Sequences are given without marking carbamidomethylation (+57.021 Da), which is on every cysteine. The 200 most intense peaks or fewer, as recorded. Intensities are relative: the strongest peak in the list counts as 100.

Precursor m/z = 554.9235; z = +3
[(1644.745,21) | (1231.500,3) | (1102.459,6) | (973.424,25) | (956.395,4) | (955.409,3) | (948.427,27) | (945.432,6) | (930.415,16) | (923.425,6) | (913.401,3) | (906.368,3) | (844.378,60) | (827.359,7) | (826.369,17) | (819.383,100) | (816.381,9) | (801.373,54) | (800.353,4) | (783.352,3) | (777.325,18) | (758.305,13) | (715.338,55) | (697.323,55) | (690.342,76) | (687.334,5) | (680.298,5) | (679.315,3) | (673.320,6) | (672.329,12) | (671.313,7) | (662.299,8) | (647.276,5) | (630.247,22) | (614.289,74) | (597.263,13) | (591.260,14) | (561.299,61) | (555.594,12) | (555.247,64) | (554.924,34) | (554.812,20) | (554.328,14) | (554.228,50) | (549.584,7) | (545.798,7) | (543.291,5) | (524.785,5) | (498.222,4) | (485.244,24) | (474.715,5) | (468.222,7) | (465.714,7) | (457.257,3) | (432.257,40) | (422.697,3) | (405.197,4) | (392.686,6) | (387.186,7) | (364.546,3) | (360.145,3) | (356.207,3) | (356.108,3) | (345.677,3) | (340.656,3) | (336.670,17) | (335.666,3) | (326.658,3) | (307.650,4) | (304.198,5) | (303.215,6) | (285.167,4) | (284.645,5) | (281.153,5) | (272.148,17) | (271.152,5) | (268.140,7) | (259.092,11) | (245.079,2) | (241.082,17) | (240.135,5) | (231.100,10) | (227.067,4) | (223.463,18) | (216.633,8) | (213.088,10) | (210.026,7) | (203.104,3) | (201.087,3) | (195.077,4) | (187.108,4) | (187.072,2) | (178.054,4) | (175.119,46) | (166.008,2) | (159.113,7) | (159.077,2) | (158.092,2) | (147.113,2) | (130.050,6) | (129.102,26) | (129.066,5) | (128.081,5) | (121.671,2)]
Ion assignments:
mz,ion
175.119,y1 +R
432.257,y3 +KE
216.633,y3(2+)
561.299,y4 +E
281.153,y4(2+)
690.342,y5 +E
345.677,y5(2+)
819.383,y6 +E
948.427,y7 +E
474.715,y7(2+)
285.167,b2 +QR
356.207,b3 +A
485.244,b4 +E
614.289,b5 +E
307.650,b5(2+)
715.338,b6 +T
844.378,b7 +E
422.697,b7(2+)
973.424,b8 +E
1102.459,b9 +E
1231.500,b10 +E
680.298,b11(2+) +K
158.092,y1-17
543.291,y4-18
272.148,y4-18(2+)
672.329,y5-18
673.320,y5-17
336.670,y5-18(2+)
801.373,y6-18
930.415,y7-18
465.714,y7-18(2+)
268.140,b2-17
468.222,b4-17
597.263,b5-17
697.323,b6-18
826.369,b7-18
827.359,b7-17
955.409,b8-18
956.395,b8-17
816.381,a7
945.432,a8
554.924,p(3+)
201.087,internal-AE
203.104,internal-ET-28
213.088,internal-ET-18
231.100,internal-ET
241.082,internal-EE-18
259.092,internal-EE
387.186,internal-EEK
Interpretation: QRAEETEEEEKER - 99%
Mods: none | Molecular formula: C65H107N21O30 | Calculated monoisotopic mass: 1661.7493 Da | Intensity explained: 68% | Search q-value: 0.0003 | Observed mass: 1661.749 Da

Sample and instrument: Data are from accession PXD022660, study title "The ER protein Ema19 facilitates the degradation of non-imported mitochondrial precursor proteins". Species listed for the study: Chlamydomonas reinhardtii and Saccharomyces cerevisiae. Sample details: material: cell lysate; medium: full medium with 2% glucose; extract: GFP-Trap co-immunoprecipitation, on-bead tryptic digest. Digested with trypsin. Acquired on Q Exactive HF. Peaks come from MaxQuant's processed lists, in which most multiply charged fragments are given as 1+.